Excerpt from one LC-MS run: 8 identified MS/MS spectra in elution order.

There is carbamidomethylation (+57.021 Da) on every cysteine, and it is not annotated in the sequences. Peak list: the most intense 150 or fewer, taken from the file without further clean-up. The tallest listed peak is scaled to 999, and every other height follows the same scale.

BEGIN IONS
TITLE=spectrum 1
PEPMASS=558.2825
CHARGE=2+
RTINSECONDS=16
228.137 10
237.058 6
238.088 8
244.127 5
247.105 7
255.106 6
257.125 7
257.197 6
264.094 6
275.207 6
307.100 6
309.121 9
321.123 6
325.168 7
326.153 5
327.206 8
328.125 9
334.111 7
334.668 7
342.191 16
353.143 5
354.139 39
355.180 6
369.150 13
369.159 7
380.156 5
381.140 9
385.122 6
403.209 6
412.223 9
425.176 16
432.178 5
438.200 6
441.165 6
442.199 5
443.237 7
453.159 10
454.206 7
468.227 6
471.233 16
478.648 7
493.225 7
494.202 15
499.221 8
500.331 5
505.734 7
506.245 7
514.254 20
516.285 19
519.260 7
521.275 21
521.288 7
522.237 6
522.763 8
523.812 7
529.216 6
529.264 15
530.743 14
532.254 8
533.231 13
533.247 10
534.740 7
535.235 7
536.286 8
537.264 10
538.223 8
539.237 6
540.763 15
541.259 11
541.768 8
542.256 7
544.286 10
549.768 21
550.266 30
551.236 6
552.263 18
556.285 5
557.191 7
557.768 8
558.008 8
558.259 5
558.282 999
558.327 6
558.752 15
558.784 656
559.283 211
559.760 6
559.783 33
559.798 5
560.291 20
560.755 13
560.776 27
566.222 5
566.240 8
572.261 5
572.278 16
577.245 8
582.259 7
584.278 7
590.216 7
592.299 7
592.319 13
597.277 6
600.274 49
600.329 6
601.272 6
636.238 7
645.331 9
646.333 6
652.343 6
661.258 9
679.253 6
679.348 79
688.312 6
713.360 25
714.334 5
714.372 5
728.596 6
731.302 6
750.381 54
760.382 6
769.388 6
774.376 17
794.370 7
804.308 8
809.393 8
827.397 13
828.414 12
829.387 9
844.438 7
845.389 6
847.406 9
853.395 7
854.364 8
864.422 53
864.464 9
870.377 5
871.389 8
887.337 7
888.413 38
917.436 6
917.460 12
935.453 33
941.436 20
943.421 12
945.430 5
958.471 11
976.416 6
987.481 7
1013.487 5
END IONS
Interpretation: ARNEELNNR
ID confidence: 0.99
Modifications: none; Error: +2.3 ppm; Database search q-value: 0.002
Peak assignments:
m/z 403.21: y3 +NNR
m/z 516.29: y4 +L
m/z 645.33: y5 +E
m/z 774.38: y6 +E
m/z 888.41: y7 +N
m/z 522.76: y8 2+ +R
m/z 342.19: b3 +ARN
m/z 471.23: b4 +E
m/z 600.27: b5 +E
m/z 713.36: b6 +L
m/z 827.40: b7 +N
m/z 941.44: b8 +N
m/z 871.39: y7-NH3
m/z 514.25: y8-NH3 2+
m/z 325.17: b3-NH3
m/z 454.21: b4-NH3
m/z 582.26: b5-H2O
m/z 809.39: b7-H2O
m/z 443.24: a4
m/z 572.28: a5
m/z 549.77: precursor-NH3 2+
m/z 558.28: precursor 2+
m/z 558.78: precursor 2+ iso1
m/z 559.28: precursor 2+ iso2
m/z 559.78: precursor 2+ iso3
m/z 601.27: b5 iso1
m/z 646.33: y5 iso1

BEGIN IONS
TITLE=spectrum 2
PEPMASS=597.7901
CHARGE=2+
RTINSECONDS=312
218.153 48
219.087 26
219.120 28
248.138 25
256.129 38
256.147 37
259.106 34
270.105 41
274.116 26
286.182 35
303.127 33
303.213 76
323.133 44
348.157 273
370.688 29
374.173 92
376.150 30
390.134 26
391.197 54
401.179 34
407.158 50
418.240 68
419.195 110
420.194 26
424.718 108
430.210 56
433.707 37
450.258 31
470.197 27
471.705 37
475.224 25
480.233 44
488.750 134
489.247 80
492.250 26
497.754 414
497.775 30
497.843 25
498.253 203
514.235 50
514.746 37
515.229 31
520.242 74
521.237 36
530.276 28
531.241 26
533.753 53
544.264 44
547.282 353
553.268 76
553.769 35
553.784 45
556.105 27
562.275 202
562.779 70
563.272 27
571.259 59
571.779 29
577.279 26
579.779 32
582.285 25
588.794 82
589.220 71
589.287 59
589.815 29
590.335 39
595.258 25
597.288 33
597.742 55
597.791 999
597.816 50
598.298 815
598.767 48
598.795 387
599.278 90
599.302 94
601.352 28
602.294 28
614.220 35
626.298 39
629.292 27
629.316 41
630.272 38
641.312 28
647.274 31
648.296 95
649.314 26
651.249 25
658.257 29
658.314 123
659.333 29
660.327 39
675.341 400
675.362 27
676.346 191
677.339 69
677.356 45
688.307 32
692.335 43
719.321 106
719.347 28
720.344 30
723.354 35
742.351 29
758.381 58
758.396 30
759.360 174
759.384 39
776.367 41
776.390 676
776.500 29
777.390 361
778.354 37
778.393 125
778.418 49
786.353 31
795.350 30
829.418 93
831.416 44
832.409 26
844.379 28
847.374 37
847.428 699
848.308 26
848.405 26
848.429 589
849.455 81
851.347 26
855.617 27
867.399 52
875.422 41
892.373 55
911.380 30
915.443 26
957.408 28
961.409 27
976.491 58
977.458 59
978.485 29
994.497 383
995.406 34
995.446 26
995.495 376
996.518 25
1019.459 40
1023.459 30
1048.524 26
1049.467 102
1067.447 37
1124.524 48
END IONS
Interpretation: AEFATQEDRK
ID confidence: 0.99
Modifications: none; Error: -1.7 ppm; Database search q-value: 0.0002
Peak assignments:
m/z 303.21: y2 +RK
m/z 418.24: y3 +D
m/z 547.28: y4 +E
m/z 675.34: y5 +Q
m/z 776.39: y6 +T
m/z 847.43: y7 +A
m/z 994.50: y8 +F
m/z 497.75: y8 2+
m/z 562.28: y9 2+ +E
m/z 348.16: b3 +AEF
m/z 419.20: b4 +A
m/z 520.24: b5 +T
m/z 648.30: b6 +Q
m/z 892.37: b8 +ED
m/z 286.18: y2-NH3
m/z 658.31: y5-NH3
m/z 758.38: y6-H2O
m/z 759.36: y6-NH3
m/z 829.42: y7-H2O
m/z 976.49: y8-H2O
m/z 977.46: y8-NH3
m/z 488.75: y8-H2O 2+
m/z 553.27: y9-H2O 2+
m/z 401.18: b4-H2O
m/z 391.20: a4
m/z 492.25: a5
m/z 588.79: precursor-H2O 2+
m/z 589.29: precursor-NH3 2+
m/z 597.79: precursor 2+
m/z 420.19: b4 iso1
m/z 489.25: y8-H2O 2+ iso1
m/z 498.25: y8 2+ iso1
m/z 553.77: y9-H2O 2+ iso1
m/z 562.78: y9 2+ iso1
m/z 598.30: precursor 2+ iso1
m/z 598.80: precursor 2+ iso2
m/z 599.30: precursor 2+ iso3
m/z 676.35: y5 iso1
m/z 677.36: y5 iso2
m/z 759.38: y6-H2O iso1
m/z 777.39: y6 iso1
m/z 778.39: y6 iso2
m/z 848.43: y7 iso1
m/z 995.50: y8 iso1

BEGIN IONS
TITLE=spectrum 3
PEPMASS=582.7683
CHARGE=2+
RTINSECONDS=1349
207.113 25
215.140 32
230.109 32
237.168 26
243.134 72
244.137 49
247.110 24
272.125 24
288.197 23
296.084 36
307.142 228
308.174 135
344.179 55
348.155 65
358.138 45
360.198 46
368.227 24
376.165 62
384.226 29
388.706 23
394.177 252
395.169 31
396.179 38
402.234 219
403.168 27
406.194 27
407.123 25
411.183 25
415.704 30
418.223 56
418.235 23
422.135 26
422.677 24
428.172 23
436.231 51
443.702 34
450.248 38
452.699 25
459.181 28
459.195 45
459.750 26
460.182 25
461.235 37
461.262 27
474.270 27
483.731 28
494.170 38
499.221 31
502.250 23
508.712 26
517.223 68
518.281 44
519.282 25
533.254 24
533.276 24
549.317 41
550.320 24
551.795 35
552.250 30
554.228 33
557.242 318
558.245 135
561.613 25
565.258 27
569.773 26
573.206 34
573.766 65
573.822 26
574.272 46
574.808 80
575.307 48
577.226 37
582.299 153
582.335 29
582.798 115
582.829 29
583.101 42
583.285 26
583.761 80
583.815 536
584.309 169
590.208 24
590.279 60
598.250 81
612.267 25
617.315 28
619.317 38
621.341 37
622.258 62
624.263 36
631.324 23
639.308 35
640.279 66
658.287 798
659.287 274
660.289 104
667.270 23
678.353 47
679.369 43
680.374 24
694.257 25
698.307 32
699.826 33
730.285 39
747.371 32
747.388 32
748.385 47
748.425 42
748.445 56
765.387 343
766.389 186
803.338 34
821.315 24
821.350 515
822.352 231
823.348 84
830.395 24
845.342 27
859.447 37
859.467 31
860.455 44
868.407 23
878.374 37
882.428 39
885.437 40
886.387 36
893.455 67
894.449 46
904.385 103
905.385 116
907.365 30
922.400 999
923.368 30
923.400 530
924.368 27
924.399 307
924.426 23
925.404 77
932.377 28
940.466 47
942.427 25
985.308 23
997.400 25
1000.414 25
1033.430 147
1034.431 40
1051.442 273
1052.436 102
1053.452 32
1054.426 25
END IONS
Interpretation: LETYTYSCK
ID confidence: 0.99
Modifications: only the fixed ones; Error: +4.4 ppm; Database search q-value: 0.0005
Peak assignments:
m/z 307.14: y2 +CK
m/z 394.18: y3 +S
m/z 557.24: y4 +Y
m/z 658.29: y5 +T
m/z 821.35: y6 +Y
m/z 411.18: y6 2+
m/z 922.40: y7 +T
m/z 1051.44: y8 +E
m/z 243.13: b2 +LE
m/z 344.18: b3 +T
m/z 376.17: y3-H2O
m/z 640.28: y5-H2O
m/z 803.34: y6-H2O
m/z 904.39: y7-H2O
m/z 905.39: y7-NH3
m/z 452.70: y7-H2O 2+
m/z 1033.43: y8-H2O
m/z 517.22: y8-H2O 2+
m/z 590.28: b5-H2O
m/z 1000.41: b8-H2O
m/z 215.14: a2
m/z 573.77: precursor-H2O 2+
m/z 558.25: y4 iso1
m/z 574.27: precursor-H2O 2+ iso1
m/z 659.29: y5 iso1
m/z 660.29: y5 iso2
m/z 822.35: y6 iso1
m/z 823.35: y6 iso2
m/z 923.40: y7 iso1
m/z 924.40: y7 iso2
m/z 925.40: y7 iso3
m/z 1034.43: y8-H2O iso1
m/z 1052.44: y8 iso1

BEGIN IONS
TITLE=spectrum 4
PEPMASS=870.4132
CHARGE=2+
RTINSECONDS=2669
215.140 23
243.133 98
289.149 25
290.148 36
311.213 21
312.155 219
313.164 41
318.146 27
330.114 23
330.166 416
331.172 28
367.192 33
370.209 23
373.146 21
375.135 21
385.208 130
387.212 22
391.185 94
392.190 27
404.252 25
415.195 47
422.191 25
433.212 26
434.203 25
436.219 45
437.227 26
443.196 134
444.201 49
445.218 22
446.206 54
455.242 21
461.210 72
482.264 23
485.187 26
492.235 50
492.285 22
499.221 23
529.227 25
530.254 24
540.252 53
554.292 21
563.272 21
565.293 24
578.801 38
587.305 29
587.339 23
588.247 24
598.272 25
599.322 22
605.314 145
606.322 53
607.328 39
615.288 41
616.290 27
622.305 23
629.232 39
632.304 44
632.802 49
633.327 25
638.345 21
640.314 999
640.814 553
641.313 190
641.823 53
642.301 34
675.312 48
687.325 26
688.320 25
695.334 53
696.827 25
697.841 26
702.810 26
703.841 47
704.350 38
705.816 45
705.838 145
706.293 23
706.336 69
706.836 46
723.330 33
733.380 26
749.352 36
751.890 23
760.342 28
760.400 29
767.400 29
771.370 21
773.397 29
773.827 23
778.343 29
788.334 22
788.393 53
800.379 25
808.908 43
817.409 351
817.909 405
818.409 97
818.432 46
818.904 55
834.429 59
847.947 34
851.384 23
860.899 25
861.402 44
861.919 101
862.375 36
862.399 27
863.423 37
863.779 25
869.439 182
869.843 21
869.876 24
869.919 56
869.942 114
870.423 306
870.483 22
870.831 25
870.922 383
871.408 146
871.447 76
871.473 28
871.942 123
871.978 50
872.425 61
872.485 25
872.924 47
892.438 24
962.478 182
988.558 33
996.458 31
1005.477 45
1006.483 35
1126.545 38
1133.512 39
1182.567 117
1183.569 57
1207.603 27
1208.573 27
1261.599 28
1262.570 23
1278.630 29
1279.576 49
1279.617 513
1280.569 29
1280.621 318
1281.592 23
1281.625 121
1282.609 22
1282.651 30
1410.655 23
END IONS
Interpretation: LESMPGYQTQLTDEK
ID confidence: 0.99
Modifications: none; Error: +2.0 ppm; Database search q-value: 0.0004
Peak assignments:
m/z 391.19: y3 +DEK
m/z 492.24: y4 +T
m/z 605.31: y5 +L
m/z 733.38: y6 +Q
m/z 834.43: y7 +T
m/z 962.48: y8 +Q
m/z 563.27: y9 2+ +Y
m/z 1182.57: y10 +G
m/z 1279.62: y11 +P
m/z 640.31: y11 2+
m/z 1410.66: y12 +M
m/z 705.84: y12 2+
m/z 749.35: y13 2+ +S
m/z 243.13: b2 +LE
m/z 330.17: b3 +S
m/z 461.21: b4 +M
m/z 615.29: b6 +PG
m/z 778.34: b7 +Y
m/z 587.31: y5-H2O
m/z 817.41: y7-NH3
m/z 1261.60: y11-H2O
m/z 1262.57: y11-NH3
m/z 696.83: y12-H2O 2+
m/z 312.16: b3-H2O
m/z 443.20: b4-H2O
m/z 540.25: b5-H2O
m/z 760.34: b7-H2O
m/z 215.14: a2
m/z 433.21: a4
m/z 861.40: precursor-H2O 2+
m/z 318.15: internal-PGY
m/z 446.21: internal-PGYQ
m/z 675.31: internal-PGYQTQ
m/z 331.17: b3 iso1
m/z 392.19: y3 iso1
m/z 444.20: b4-H2O iso1
m/z 606.32: y5 iso1
m/z 607.33: y5 iso2
m/z 616.29: b6 iso1
m/z 640.81: y11 2+ iso1
m/z 641.31: y11 2+ iso2
m/z 706.34: y12 2+ iso1
m/z 706.84: y12 2+ iso2
m/z 818.41: y7-NH3 iso1
m/z 1183.57: y10 iso1
m/z 1280.62: y11 iso1
m/z 1281.63: y11 iso2

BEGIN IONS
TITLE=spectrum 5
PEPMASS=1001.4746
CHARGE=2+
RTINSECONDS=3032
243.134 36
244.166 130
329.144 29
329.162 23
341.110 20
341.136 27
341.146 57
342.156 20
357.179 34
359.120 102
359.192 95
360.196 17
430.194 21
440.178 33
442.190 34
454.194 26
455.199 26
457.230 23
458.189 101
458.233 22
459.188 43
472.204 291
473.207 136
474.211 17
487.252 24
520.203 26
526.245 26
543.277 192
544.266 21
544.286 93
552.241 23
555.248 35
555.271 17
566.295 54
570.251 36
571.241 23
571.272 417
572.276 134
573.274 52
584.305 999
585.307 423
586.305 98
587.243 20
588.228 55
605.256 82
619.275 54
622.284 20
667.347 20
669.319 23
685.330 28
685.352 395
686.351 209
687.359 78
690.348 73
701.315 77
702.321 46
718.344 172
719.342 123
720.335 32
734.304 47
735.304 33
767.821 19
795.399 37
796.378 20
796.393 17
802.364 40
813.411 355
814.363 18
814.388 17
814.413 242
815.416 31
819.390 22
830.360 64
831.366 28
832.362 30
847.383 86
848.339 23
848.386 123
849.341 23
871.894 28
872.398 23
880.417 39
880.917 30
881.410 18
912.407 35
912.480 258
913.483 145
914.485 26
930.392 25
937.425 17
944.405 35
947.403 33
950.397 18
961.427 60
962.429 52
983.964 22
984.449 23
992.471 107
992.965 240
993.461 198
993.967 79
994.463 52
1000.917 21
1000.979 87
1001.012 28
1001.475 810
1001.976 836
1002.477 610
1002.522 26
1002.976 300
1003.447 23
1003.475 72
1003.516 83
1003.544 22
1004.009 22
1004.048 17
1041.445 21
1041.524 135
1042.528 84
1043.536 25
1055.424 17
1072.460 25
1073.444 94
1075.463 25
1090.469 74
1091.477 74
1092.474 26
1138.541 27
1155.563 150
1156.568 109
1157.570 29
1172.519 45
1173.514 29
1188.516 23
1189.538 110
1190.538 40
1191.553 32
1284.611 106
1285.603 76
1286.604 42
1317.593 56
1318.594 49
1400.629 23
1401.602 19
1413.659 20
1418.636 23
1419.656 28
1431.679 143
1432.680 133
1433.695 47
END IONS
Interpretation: IENDVFENEVQTPGADPK
ID confidence: 0.99
Modifications: none; Error: +1.0 ppm; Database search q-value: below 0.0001
Peak assignments:
m/z 244.17: y2 +PK
m/z 359.19: y3 +D
m/z 487.25: y5 +GA
m/z 584.31: y6 +P
m/z 685.35: y7 +T
m/z 813.41: y8 +Q
m/z 912.48: y9 +V
m/z 1041.52: y10 +E
m/z 1155.56: y11 +N
m/z 1284.61: y12 +E
m/z 1431.68: y13 +F
m/z 880.42: y16 2+ +NDV
m/z 243.13: b2 +IE
m/z 357.18: b3 +N
m/z 472.20: b4 +D
m/z 571.27: b5 +V
m/z 718.34: b6 +F
m/z 847.38: b7 +E
m/z 961.43: b8 +N
m/z 1090.47: b9 +E
m/z 1189.54: b10 +V
m/z 1317.59: b11 +Q
m/z 1418.64: b12 +T
m/z 566.30: y6-H2O
m/z 667.35: y7-H2O
m/z 795.40: y8-H2O
m/z 796.38: y8-NH3
m/z 1138.54: y11-NH3
m/z 1413.66: y13-H2O
m/z 814.39: y15-H2O 2+
m/z 871.89: y16-NH3 2+
m/z 454.19: b4-H2O
m/z 701.32: b6-NH3
m/z 830.36: b7-NH3
m/z 944.41: b8-NH3
m/z 1072.46: b9-H2O
m/z 1073.44: b9-NH3
m/z 1172.52: b10-NH3
m/z 1400.63: b12-H2O
m/z 543.28: a5
m/z 690.35: a6
m/z 819.39: a7
m/z 992.47: precursor-H2O 2+
m/z 992.97: precursor-NH3 2+
m/z 1001.48: precursor 2+
m/z 329.14: internal-NDV
m/z 341.11: internal-END-H2O
m/z 341.15: internal-PGAD
m/z 359.12: internal-END
m/z 458.19: internal-ENDV
m/z 520.20: internal-FENE
m/z 360.20: y3 iso1
m/z 459.19: internal-ENDV iso1
m/z 473.21: b4 iso1
m/z 474.21: b4 iso2
m/z 572.28: b5 iso1
m/z 573.27: b5 iso2
m/z 585.31: y6 iso1
m/z 586.31: y6 iso2
m/z 686.35: y7 iso1
m/z 687.36: y7 iso2
m/z 702.32: b6-NH3 iso1
m/z 719.34: b6 iso1
m/z 814.41: y8 iso1
m/z 815.42: y8 iso2
m/z 831.37: b7-NH3 iso1
m/z 872.40: y16-NH3 2+ iso1
m/z 880.92: y16 2+ iso1
m/z 913.48: y9 iso1
m/z 914.49: y9 iso2
m/z 962.43: b8 iso1
m/z 993.46: precursor-NH3 2+ iso1
m/z 993.97: precursor-NH3 2+ iso2
m/z 994.46: precursor-NH3 2+ iso3
m/z 1001.98: precursor 2+ iso1
m/z 1002.48: precursor 2+ iso2
m/z 1002.98: precursor 2+ iso3
m/z 1042.53: y10 iso1
m/z 1043.54: y10 iso2
m/z 1091.48: b9 iso1
m/z 1092.47: b9 iso2
m/z 1156.57: y11 iso1
m/z 1157.57: y11 iso2
m/z 1173.51: b10-NH3 iso1
m/z 1190.54: b10 iso1
m/z 1318.59: b11 iso1
m/z 1432.68: y13 iso1
m/z 1433.70: y13 iso2

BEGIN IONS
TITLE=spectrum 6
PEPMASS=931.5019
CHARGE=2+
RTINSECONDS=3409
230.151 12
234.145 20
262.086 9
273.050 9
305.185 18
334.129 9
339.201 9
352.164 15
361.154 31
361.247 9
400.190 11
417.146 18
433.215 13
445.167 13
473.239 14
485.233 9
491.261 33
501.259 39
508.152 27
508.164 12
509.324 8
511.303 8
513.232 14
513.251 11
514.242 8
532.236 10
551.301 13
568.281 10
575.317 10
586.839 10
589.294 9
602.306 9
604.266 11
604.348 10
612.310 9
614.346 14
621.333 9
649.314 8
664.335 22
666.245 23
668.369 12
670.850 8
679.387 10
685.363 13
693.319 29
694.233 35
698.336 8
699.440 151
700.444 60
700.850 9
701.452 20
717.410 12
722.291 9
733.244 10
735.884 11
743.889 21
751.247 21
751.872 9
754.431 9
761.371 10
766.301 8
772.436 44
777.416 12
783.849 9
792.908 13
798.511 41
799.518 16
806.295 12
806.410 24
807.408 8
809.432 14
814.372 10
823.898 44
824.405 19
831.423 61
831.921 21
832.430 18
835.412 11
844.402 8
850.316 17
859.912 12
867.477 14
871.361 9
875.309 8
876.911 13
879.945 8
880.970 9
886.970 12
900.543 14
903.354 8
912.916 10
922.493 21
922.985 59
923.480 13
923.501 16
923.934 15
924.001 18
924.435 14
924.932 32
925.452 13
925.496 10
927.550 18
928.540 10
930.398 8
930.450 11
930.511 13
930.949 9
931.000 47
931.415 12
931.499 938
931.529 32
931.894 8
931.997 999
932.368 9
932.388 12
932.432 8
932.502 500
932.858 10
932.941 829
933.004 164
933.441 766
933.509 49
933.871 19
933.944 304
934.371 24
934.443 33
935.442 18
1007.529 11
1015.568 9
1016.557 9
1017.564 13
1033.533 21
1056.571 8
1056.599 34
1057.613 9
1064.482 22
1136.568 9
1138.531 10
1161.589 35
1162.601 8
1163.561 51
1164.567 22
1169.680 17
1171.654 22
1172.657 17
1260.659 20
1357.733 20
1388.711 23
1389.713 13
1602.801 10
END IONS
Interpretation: TKENGYLEEVPQLTIK
ID confidence: 0.99
Modifications: none; Error: +3.2 ppm; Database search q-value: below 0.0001
Peak assignments:
m/z 361.25: y3 +TIK
m/z 699.44: y6 +PQL
m/z 798.51: y7 +V
m/z 927.55: y8 +E
m/z 1056.60: y9 +E
m/z 1169.68: y10 +L
m/z 880.97: y15 2+
m/z 230.15: b2 +TK
m/z 473.24: b4 +EN
m/z 693.32: b6 +GY
m/z 806.41: b7 +L
m/z 1064.48: b9 +EE
m/z 1163.56: b10 +V
m/z 1602.80: b14
m/z 743.89: y13-NH3 2+
m/z 513.23: b5-NH3
m/z 792.91: b14-H2O 2+
m/z 922.49: precursor-H2O 2+
m/z 922.99: precursor-NH3 2+
m/z 931.50: precursor 2+
m/z 339.20: internal-PQL
m/z 700.44: y6 iso1
m/z 701.45: y6 iso2
m/z 799.52: y7 iso1
m/z 807.41: b7 iso1
m/z 923.48: precursor-NH3 2+ iso1
m/z 932.00: precursor 2+ iso1
m/z 1164.57: b10 iso1

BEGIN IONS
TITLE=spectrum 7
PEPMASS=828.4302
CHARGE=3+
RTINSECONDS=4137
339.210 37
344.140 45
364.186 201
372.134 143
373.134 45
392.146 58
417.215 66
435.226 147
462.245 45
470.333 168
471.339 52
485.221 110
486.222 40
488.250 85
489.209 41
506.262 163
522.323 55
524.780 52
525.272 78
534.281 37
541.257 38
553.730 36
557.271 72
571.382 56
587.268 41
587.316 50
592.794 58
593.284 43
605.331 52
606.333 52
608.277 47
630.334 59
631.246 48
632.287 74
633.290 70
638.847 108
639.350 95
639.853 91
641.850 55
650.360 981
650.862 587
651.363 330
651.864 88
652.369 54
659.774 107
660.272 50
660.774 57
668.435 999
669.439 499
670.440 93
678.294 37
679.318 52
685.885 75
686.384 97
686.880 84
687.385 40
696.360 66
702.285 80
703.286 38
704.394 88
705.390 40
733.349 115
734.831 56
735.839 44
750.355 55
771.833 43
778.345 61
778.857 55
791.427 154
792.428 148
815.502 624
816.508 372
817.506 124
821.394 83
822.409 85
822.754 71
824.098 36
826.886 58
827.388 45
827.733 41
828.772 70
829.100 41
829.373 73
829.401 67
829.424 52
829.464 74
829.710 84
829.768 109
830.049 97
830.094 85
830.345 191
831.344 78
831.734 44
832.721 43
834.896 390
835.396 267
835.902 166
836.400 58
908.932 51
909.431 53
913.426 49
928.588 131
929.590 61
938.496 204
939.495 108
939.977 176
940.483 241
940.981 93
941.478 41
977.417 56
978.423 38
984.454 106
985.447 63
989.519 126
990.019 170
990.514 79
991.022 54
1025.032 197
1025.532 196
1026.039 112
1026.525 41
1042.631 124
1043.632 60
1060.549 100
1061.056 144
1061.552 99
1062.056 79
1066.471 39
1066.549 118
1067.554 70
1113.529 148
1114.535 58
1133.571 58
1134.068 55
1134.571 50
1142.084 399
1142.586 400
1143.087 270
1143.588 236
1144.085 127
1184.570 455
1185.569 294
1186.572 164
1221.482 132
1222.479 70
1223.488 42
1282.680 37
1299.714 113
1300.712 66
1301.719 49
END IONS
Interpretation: TVYAAVGNHEAAPCNLFPTPIIK
ID confidence: 0.99
Modifications: only the fixed ones; Error: +0.4 ppm; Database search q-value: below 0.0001
Peak assignments:
m/z 470.33: y4
m/z 571.38: y5 +T
m/z 668.44: y6 +P
m/z 815.50: y7 +F
m/z 928.59: y8 +L
m/z 1042.63: y9 +N
m/z 1299.71: y11 +PC
m/z 650.36: y11 2+
m/z 685.89: y12 2+ +A
m/z 939.98: y17 2+
m/z 989.52: y18 2+ +V
m/z 1025.03: y19 2+ +A
m/z 1060.55: y20 2+ +A
m/z 1142.08: y21 2+ +Y
m/z 364.19: b3 +TVY
m/z 435.23: b4 +A
m/z 506.26: b5 +A
m/z 605.33: b6 +V
m/z 1113.53: b11
m/z 557.27: b11 2+
m/z 1184.57: b12 +A
m/z 592.79: b12 2+
m/z 778.35: b15 2+ +PCN
m/z 834.90: b16 2+ +L
m/z 1282.68: y11-NH3
m/z 641.85: y11-NH3 2+
m/z 1133.57: y21-NH3 2+
m/z 417.22: b4-H2O
m/z 488.25: b5-H2O
m/z 587.32: b6-H2O
m/z 822.75: precursor-NH3 3+
m/z 372.13: internal-PCN
m/z 485.22: internal-PCNL
m/z 632.29: internal-PCNLF
m/z 373.13: internal-PCN iso1
m/z 471.34: y4 iso1
m/z 486.22: internal-PCNL iso1
m/z 650.86: y11 2+ iso1
m/z 651.36: y11 2+ iso2
m/z 651.86: y11 2+ iso3
m/z 669.44: y6 iso1
m/z 670.44: y6 iso2
m/z 686.38: y12 2+ iso1
m/z 686.88: y12 2+ iso2
m/z 687.39: y12 2+ iso3
m/z 816.51: y7 iso1
m/z 817.51: y7 iso2
m/z 835.40: b16 2+ iso1
m/z 835.90: b16 2+ iso2
m/z 836.40: b16 2+ iso3
m/z 929.59: y8 iso1
m/z 940.48: y17 2+ iso1
m/z 940.98: y17 2+ iso2
m/z 941.48: y17 2+ iso3
m/z 990.02: y18 2+ iso1
m/z 990.51: y18 2+ iso2
m/z 991.02: y18 2+ iso3
m/z 1025.53: y19 2+ iso1
m/z 1026.04: y19 2+ iso2
m/z 1043.63: y9 iso1
m/z 1061.06: y20 2+ iso1
m/z 1061.55: y20 2+ iso2
m/z 1062.06: y20 2+ iso3
m/z 1114.54: b11 iso1
m/z 1134.07: y21-NH3 2+ iso1
m/z 1134.57: y21-NH3 2+ iso2
m/z 1142.59: y21 2+ iso1
m/z 1143.09: y21 2+ iso2
m/z 1143.59: y21 2+ iso3
m/z 1185.57: b12 iso1
m/z 1186.57: b12 iso2
m/z 1300.71: y11 iso1
m/z 1301.72: y11 iso2

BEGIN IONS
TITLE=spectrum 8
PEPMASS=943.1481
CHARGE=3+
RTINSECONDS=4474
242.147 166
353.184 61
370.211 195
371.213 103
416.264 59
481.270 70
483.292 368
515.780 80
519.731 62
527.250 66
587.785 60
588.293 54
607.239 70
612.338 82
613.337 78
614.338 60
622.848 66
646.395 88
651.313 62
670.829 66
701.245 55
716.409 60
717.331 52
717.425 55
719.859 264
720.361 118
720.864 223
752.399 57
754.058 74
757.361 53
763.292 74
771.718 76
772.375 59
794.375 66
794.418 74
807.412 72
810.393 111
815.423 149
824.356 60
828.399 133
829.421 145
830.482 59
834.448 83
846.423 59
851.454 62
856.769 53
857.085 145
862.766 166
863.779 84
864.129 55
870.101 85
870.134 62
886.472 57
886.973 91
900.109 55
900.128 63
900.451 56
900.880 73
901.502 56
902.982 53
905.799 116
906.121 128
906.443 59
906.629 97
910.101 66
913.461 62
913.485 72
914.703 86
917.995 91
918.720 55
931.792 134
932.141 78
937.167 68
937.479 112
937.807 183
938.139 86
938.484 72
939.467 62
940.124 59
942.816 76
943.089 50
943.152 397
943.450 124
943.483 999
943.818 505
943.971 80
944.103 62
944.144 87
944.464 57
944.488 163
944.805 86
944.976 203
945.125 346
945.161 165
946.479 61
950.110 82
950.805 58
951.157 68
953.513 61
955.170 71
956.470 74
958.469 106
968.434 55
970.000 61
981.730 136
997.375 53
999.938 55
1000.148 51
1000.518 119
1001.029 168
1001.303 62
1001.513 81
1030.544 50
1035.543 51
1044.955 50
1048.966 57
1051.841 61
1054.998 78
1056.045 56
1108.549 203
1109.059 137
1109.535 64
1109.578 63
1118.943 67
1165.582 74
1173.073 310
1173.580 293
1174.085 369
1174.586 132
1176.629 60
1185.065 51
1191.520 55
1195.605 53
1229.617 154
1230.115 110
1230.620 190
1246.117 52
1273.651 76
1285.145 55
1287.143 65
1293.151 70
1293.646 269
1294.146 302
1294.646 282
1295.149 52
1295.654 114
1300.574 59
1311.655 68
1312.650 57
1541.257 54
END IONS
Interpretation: IQQIESELDQAQEQLTEANAKLEAK
ID confidence: 0.90
Modifications: none; Error: -0.8 ppm; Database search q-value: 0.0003
Peak assignments:
m/z 886.47: y16 2+
m/z 1000.52: y18 2+ +LD
m/z 1108.55: y20 2+ +SE
m/z 1173.07: y21 2+ +E
m/z 1229.62: y22 2+ +I
m/z 1293.65: y23 2+ +Q
m/z 862.77: y23 3+
m/z 242.15: b2 +IQ
m/z 370.21: b3 +Q
m/z 483.29: b4 +I
m/z 612.34: b5 +E
m/z 828.40: b7 +SE
m/z 1056.05: y19-H2O 2+
m/z 1285.15: y23-NH3 2+
m/z 353.18: b3-NH3
m/z 810.39: b7-H2O
m/z 937.48: precursor-NH3 3+
m/z 943.15: precursor 3+
m/z 371.21: b3 iso1
m/z 886.97: y16 2+ iso1
m/z 937.81: precursor-NH3 3+ iso1
m/z 938.14: precursor-NH3 3+ iso2
m/z 943.48: precursor 3+ iso1
m/z 943.82: precursor 3+ iso2
m/z 944.14: precursor 3+ iso3
m/z 1109.06: y20 2+ iso1
m/z 1173.58: y21 2+ iso1
m/z 1174.09: y21 2+ iso2
m/z 1174.59: y21 2+ iso3
m/z 1230.12: y22 2+ iso1
m/z 1230.62: y22 2+ iso2
m/z 1294.15: y23 2+ iso1
m/z 1294.65: y23 2+ iso2
m/z 1295.15: y23 2+ iso3

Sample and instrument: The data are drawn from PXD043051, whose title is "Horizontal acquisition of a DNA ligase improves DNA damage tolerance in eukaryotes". The biological source of the sample is Adineta vaga. Sample conditions: material: whole animal soluble protein extract. For digestion, trypsin was used. These spectra were measured on timsTOF Pro.